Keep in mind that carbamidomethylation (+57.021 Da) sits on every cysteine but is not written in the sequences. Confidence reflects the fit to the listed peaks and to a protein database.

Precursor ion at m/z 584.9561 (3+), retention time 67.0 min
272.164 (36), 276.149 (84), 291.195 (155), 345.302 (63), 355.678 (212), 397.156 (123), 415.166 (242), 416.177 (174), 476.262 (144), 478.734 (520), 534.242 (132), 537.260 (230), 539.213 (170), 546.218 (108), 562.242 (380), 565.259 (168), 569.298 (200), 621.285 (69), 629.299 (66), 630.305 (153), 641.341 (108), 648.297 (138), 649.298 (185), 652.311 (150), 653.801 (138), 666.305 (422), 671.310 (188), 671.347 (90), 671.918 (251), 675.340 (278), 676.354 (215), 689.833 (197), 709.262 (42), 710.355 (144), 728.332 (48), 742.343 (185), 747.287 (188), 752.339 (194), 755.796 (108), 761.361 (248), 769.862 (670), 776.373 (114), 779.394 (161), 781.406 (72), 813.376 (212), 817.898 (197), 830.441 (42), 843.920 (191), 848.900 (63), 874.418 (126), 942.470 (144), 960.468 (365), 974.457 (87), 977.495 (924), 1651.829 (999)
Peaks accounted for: y2 276.15, y4 537.26, y5 666.31, y6 779.39, y8 977.50, y12^2 769.86, y13 1651.83, b5 629.30, b6 776.37, b8 974.46, y5-H2O 648.30, y8-NH3 960.47, y12-NH3^2 761.36, y13-NH3^2 817.90, b8-H2O^2 478.73
Candidate: TLYNHFPTLENFEK
Estimated probability: 99%
Formula: C82H117N19O24
Calculated mass: 1751.8519 Da
Intensity explained: 46%
Taxon: Flavobacterium johnsoniae
Measured neutral mass: 1751.846 Da

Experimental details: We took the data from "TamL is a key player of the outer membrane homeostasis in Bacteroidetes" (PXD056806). Organism of origin: Flavobacterium johnsoniae. The study asks what the TamA-like lipoprotein TamL does in the Bacteroidota Flavobacterium johnsoniae, using an IPTG-controlled TamL depletion strain. Cells were grown with IPTG (TamL expressed) or without it (TamL depleted), and outer membrane fractions and outer membrane vesicles were compared by label-free proteomics, with lipidomics and pull-downs as further analyses. Recorded for this sample: medium: CYE medium. Digestion enzyme: trypsin. The experiment used timsTOF Pro as its mass spectrometer.